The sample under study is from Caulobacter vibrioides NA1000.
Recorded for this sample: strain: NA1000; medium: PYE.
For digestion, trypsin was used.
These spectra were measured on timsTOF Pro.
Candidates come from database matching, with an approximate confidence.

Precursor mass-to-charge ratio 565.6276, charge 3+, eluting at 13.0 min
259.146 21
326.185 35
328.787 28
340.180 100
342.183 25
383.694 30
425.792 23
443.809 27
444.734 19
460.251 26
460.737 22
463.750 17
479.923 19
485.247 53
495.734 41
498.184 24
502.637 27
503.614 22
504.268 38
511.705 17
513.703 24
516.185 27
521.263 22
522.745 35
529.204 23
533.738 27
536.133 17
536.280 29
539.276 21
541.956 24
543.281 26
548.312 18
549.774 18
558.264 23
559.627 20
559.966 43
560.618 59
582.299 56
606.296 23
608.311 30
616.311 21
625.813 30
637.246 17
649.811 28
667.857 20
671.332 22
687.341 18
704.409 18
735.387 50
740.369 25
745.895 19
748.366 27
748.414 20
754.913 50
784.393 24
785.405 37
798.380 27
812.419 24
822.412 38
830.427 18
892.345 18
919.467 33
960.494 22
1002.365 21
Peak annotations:
ion	m/z
y6	735.387
y7	822.412
y8	919.467
y14(2+)	754.913
y15(2+)	812.419
b5	485.247
b6	582.299
b7(2+)	340.180
b10	960.494
b12(2+)	606.296
b13(2+)	649.811
y14-H2O(2+)	745.895
precursor-H2O(3+)	559.627
Possible identities: {"ADAARPPPPSHNSHLK": "very high"}
PTMs: none
Molecular formula: C73H115N25O22
Precursor error: -2.3 ppm
Intensity explained: 28%
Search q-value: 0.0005
Source protein: Stalk-specific protein X (stpX, A0A0H3C927)
Location: 81-96
Protein's organism: Caulobacter vibrioides